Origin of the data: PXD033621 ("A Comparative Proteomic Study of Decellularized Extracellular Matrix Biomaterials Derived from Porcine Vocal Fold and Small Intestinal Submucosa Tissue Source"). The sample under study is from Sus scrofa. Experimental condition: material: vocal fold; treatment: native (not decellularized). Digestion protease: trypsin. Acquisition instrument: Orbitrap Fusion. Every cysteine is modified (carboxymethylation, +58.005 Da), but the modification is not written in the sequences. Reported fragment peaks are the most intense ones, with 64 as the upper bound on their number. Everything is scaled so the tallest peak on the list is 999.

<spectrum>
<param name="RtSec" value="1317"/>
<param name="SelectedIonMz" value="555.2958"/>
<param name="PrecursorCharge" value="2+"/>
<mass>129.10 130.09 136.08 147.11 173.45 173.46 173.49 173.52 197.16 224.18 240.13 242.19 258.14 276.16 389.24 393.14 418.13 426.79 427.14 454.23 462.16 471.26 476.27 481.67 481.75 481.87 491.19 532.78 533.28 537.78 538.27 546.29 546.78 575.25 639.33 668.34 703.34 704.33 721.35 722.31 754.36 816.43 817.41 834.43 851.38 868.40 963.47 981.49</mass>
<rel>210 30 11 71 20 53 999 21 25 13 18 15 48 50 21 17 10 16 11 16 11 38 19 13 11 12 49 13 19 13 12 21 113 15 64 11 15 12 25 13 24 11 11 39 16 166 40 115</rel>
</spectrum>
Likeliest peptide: KLNDYSIEK
Confidence: confident
Chemical formula: C49H80N12O17
Precursor error: +0.5 ppm
Share of listed intensity explained: 47%
Bond coverage: 8 of 8
Precursor neutral mass: 1108.577 Da
Marked peaks: {"129.10": "y1-H2O", "130.09": "y1-NH3", "136.08": "Y immonium", "147.11": "y1", "224.18": "b2-H2O", "242.19": "b2", "258.14": "y2-H2O", "276.16": "y2", "389.24": "y3", "393.14": "int. NDY", "454.23": "b4-NH3", "471.26": "b4", "476.27": "y4", "546.29": "precursor-H2O 2+", "546.78": "precursor-NH3 2+", "639.33": "y5", "703.34": "b6-H2O", "704.33": "b6-NH3", "721.35": "b6", "754.36": "y6", "816.43": "b7-H2O", "817.41": "b7-NH3", "834.43": "b7", "851.38": "y7-NH3", "868.40": "y7", "963.47": "b8", "981.49": "y8"}